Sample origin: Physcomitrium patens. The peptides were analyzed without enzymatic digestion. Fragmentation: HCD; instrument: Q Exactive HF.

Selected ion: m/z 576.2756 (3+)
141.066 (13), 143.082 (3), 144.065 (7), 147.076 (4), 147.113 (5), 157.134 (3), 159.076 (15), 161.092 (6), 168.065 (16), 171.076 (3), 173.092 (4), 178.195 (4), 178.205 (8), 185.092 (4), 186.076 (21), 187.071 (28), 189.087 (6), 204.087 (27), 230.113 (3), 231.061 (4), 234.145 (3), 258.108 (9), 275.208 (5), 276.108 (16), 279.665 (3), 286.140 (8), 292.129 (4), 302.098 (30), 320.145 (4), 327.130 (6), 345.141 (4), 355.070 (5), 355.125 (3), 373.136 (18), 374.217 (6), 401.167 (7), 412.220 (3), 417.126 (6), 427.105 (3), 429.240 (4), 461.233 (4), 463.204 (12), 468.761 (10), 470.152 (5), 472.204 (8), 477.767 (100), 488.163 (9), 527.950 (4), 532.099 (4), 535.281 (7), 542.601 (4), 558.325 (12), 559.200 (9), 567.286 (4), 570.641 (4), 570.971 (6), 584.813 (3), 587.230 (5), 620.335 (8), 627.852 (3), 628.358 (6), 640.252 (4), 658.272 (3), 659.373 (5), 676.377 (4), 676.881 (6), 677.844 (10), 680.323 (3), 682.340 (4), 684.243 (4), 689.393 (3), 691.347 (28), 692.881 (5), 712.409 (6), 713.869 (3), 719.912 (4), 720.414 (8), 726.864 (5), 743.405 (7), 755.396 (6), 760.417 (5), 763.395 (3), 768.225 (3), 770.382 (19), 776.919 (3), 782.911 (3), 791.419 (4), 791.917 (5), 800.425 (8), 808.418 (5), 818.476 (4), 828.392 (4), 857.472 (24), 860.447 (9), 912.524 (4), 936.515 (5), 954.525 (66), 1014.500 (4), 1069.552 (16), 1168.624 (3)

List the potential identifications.
  ADDADAVDPPTTPGEKK, 99%

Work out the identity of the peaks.
y(1): 147.113
y(2): 275.208
y(5): 558.325
y(5)++: 279.665
y(6): 659.373
y(7): 760.417
y(8): 857.472
y(8)++: 429.240
y(9): 954.525
y(9)++: 477.767
y(10): 1069.552
y(10)++: 535.281
y(11): 1168.624
y(11)++: 584.813
y(12)++: 620.335
y(13)++: 677.844
y(16)++: 828.392
b(2): 187.071
b(3): 302.098
b(4): 373.136
b(5): 488.163
b(6): 559.200
b(7): 658.272
y(9)-H2O: 936.515
y(9)-H2O++: 468.761
b(4)-H2O: 355.125
b(5)-H2O: 470.152
b(7)-H2O: 640.252
a(2): 159.076
a(4): 345.141
DD internal: 231.061
ADA internal: 258.108
DAV internal: 286.140
DAVD internal: 401.167
PGEK internal: 412.220
DDAD internal: 417.126

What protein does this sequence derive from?
valine--tRNA ligase (LOC112278015, A0A2K1L0W1), residues 98 to 114.

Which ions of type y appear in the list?
y1, y2, y5, y6, y7, y8, y9, y10, y11, y12, y13 and y16.

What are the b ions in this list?
b2, b3, b4, b5, b6 and b7.

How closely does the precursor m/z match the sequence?
m/z (calc) = 576.2759; error = -0.4 ppm.